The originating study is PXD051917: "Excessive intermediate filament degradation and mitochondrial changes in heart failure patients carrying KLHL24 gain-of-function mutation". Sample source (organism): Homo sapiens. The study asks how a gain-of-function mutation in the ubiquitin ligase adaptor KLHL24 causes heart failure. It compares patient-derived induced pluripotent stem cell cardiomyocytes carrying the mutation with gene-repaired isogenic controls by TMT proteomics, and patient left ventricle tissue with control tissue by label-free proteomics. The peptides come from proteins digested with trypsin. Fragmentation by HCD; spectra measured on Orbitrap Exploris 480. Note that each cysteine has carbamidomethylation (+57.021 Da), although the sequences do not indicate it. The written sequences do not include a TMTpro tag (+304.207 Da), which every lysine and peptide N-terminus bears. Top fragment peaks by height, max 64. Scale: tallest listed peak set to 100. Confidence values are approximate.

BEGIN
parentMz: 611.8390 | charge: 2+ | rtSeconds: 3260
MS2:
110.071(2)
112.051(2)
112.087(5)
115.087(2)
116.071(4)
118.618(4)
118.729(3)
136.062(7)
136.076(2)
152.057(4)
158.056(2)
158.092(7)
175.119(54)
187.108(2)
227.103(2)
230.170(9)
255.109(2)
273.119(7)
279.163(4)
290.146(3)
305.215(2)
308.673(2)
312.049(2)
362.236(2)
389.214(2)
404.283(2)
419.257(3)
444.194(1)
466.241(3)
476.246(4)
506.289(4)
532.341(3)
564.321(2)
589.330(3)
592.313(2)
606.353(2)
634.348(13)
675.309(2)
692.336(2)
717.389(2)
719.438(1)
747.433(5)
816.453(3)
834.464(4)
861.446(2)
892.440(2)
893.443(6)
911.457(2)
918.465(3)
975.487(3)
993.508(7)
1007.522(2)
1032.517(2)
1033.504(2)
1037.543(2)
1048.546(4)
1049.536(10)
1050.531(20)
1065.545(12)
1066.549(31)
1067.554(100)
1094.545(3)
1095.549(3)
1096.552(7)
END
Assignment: GGSQLSVDR
Conf.: 0.99
Precursor error: -0.3 ppm; Matched intensity: 31%; Bond coverage: 8 of 8; Organism: Homo sapiens; Precursor neutral mass: 1221.663 Da; Residues the ladder does not order: none
Peak annotations: 112.087 imm R-NH3; 158.092 y1-NH3; 175.119 y1; 273.119 y2-NH3; 290.146 y2; 305.215 tag ion; 362.236 b1; 389.214 y3; 419.257 b2; 476.246 y4; 506.289 b3; 589.330 y5; 606.353 a4; 634.348 b4; 717.389 y6; 719.438 a5; 747.433 b5; 816.453 b6-H2O; 834.464 b6; 861.446 y8